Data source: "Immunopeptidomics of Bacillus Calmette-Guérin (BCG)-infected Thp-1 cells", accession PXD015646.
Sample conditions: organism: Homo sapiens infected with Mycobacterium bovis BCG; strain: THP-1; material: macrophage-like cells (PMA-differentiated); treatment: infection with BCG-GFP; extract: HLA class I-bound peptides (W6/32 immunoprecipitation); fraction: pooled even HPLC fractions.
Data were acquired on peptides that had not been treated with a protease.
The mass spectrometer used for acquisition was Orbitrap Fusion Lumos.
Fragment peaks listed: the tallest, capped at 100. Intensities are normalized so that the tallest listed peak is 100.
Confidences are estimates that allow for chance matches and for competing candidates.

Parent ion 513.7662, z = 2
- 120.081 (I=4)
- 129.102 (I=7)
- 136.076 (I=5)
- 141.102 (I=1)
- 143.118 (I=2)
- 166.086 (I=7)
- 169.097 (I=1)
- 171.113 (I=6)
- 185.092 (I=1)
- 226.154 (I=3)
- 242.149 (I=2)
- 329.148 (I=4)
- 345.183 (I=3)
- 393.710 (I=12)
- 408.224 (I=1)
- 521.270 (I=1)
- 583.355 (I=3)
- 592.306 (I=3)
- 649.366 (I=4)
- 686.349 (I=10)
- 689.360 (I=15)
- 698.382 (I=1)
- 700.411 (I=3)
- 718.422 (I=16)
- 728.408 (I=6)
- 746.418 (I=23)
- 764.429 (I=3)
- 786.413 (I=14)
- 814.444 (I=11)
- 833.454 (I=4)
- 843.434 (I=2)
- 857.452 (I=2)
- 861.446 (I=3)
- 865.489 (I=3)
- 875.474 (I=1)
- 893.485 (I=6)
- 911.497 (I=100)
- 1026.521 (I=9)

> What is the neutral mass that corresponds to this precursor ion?
First m/z − 1.00728, then × 2: 1025.518 Da.

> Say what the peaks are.
166.086 → y1+ +F
329.148 → y2+ +Y
686.349 → y6+
814.444 → y7+ +K
911.497 → y8+ +P
698.382 → b7+
861.446 → b8+ +Y
893.485 → y8-H2O+
843.434 → b8-H2O+
185.092 → a2+
833.454 → a8+
1026.521 → precursor+
226.154 → PK internal
583.355 → PKKAGT internal
120.081 → immonium F
136.076 → immonium Y

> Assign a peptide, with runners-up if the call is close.
DPKKAGTYF 99%

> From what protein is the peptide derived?
Protein RRP5 homolog (PDCD11, Q14690, Homo sapiens), residues 314 to 322.

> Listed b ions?
b7 and b8.

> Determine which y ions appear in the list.
y1, y2, y6, y7 and y8.

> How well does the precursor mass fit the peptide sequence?
Compared with the calculated m/z (513.7664), the error amounts to -0.3 ppm.